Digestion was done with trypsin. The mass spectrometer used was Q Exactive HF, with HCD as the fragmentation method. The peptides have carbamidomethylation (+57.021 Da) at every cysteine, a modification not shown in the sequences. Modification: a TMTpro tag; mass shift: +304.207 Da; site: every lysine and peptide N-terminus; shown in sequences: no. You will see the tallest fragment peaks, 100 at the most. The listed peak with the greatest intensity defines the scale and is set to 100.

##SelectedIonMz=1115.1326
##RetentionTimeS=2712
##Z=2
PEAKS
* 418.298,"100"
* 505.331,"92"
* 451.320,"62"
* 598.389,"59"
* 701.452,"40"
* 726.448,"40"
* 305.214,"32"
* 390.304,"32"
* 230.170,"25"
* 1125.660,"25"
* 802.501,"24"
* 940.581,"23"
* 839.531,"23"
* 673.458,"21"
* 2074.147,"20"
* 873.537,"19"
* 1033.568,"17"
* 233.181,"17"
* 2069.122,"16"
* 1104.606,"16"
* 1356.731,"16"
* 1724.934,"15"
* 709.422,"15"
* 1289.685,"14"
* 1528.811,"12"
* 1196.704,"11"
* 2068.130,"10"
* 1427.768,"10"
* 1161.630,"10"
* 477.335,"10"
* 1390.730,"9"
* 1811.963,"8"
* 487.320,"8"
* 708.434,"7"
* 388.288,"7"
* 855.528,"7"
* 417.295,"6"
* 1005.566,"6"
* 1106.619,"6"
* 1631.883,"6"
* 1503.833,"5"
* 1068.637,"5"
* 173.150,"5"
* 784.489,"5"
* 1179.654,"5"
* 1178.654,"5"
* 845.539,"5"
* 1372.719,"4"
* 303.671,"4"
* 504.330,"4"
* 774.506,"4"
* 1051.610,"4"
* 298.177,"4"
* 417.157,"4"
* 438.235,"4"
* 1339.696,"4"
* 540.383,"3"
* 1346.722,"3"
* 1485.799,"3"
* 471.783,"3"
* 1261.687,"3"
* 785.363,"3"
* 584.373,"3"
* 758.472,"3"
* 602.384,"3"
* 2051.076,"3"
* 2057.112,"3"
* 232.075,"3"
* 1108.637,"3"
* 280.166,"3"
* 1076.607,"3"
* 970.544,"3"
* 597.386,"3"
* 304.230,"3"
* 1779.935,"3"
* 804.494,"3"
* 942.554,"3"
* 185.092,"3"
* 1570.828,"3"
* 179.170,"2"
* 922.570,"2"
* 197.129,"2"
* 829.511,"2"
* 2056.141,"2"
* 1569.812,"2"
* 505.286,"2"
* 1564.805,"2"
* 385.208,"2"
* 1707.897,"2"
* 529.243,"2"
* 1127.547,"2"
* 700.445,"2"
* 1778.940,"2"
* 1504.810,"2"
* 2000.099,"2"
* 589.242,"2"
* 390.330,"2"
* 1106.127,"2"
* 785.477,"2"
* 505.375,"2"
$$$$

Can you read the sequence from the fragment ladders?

The 2+ precursor at m/z 1115.1326 corresponds to a neutral mass of 2228.251 Da.

y ions read from the C-terminal end; the starting point is water plus a proton (19.018):
y1 451.320: +432.302 = K(+304.21)
y2 598.389: +147.069 = F
y3 726.448: +128.059 = Q
y4 839.531: +113.083 = L/I
y5 940.581: +101.050 = T
y6 1068.637: +128.056 = Q
y7 1125.660: +57.023 = G
y8 1196.704: +71.044 = A
y9 1356.731: +160.027 = C(+57.02)
y10 1427.768: +71.037 = A
y11 1528.811: +101.043 = T
y13 1724.934: +196.123 = a mass that would fit P + V
y14 1811.963: +87.029 = S
MH+ minus the last y ion: 417.29 = L/I with the terminal +304.21

Starting from a proton (1.007), the b series reads from the N-terminus:
b1 418.298: +417.291 = L/I with the terminal +304.21
b2 505.331: +87.033 = S
b3 602.384: +97.053 = P
b4 701.452: +99.068 = V
b5 802.501: +101.049 = T
b6 873.537: +71.036 = A
b7 1033.568: +160.031 = C(+57.02)
b8 1104.606: +71.038 = A
b9 1161.630: +57.024 = G
b10 1289.685: +128.055 = Q
b11 1390.730: +101.045 = T
b13 1631.883: +241.153 = a mass that would fit L/I + Q
b14 1778.940: +147.057 = F
From the final b ion to the full peptide (MH+, water subtracted): 432.31 = K(+304.21)

Spectrum assigned to LSPVTACAGQTLQFK (calc. 2228.248 Da). Note that the steps do not separate L from I.

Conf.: very high
Interpreted peaks: 451.320 = y1, 598.389 = y2, 726.448 = y3, 839.531 = y4, 940.581 = y5, 1068.637 = y6, 1125.660 = y7, 1196.704 = y8, 1356.731 = y9, 1427.768 = y10, 1528.811 = y11, 1724.934 = y13, 1811.963 = y14, 418.298 = b1, 505.331 = b2, 602.384 = b3, 701.452 = b4, 802.501 = b5, 873.537 = b6, 1033.568 = b7, 1104.606 = b8, 1161.630 = b9, 1289.685 = b10, 1390.730 = b11, 1631.883 = b13, 1778.940 = b14, 708.434 = y3-H2O, 709.422 = y3-NH3, 922.570 = y5-H2O, 1051.610 = y6-NH3, 1108.637 = y7-NH3, 1339.696 = y9-NH3, 1707.897 = y13-NH3, 487.320 = b2-H2O, 584.373 = b3-H2O, 784.489 = b5-H2O, 855.528 = b6-H2O, 1372.719 = b11-H2O, 1485.799 = b12-H2O, 390.304 = a1, 477.335 = a2, 673.458 = a4, 774.506 = a5, 845.539 = a6, 1076.607 = a8, 1261.687 = a10, 1106.127 = parent-H2O^2, 1106.619 = parent-NH3^2, 185.092 = SP internal, 197.129 = PV internal, 232.075 = AC internal, 280.166 = PVT-H2O internal, 298.177 = PVT internal, 385.208 = SPVT internal, 417.157 = CAGQ internal, 529.243 = PVTAC internal, 305.214 = whole tag, 1779.935 = b14 iso1